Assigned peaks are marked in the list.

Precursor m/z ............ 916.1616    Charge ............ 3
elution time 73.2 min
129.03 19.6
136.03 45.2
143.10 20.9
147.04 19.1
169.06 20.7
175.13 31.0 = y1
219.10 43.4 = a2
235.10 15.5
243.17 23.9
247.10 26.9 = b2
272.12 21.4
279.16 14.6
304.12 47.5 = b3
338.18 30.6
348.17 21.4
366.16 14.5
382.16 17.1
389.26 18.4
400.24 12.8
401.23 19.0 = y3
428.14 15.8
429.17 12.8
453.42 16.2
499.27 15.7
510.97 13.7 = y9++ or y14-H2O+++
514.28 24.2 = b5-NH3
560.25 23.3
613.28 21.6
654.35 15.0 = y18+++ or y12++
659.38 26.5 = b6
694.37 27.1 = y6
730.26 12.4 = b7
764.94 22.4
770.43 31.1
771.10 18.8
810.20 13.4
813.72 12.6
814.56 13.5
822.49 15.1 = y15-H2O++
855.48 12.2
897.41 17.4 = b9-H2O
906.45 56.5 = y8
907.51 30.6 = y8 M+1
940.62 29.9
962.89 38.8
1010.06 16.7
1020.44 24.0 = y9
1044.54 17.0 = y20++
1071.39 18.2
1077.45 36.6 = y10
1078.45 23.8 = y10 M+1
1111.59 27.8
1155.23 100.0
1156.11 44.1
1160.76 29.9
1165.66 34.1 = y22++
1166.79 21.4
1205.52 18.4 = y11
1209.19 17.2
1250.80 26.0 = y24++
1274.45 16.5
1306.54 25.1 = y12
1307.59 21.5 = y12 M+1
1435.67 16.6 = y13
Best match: FVGINQAGQVALLQ[+0.9840]TQGNPDGHVILR - 45%; FVGINQAGQVALLQTQ[+0.9840]GNPDGHVILR - 30%; FVGINQAGQVALLQTQGN[+0.9840]PDGHVILR - 10%
Too few site-determining ions to place the modification firmly.

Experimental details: Enzymatic digestion was performed using trypsin. Precursors were fragmented using HCD; instrument: Orbitrap Fusion. Low-resolution MS/MS; allow 0.5 m/z on fragment masses.